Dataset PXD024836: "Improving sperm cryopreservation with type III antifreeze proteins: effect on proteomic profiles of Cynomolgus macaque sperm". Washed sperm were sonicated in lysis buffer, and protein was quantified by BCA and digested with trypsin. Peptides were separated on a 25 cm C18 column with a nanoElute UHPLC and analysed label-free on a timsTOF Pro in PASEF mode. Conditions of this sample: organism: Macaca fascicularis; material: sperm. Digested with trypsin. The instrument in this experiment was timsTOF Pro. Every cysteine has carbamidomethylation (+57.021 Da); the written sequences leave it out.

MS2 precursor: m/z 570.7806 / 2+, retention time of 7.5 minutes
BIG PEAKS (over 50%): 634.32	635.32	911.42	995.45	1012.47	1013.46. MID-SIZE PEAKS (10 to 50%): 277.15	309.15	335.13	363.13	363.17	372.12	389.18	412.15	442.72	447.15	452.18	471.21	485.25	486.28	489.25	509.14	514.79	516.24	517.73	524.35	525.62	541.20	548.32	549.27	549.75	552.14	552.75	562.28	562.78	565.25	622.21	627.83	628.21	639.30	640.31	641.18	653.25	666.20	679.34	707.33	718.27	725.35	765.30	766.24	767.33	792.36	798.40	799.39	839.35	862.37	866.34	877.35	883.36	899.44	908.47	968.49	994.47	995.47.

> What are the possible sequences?
KTNYMENLK 98%

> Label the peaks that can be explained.
634.32: y5, 911.42: y7, 1012.47: y8, 767.33: b6, 995.45: y8-NH3

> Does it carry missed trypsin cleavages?
1 skipped, after K1.

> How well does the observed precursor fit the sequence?
-15.6 ppm, based on a calculated m/z of 570.7895.

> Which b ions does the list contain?
b6.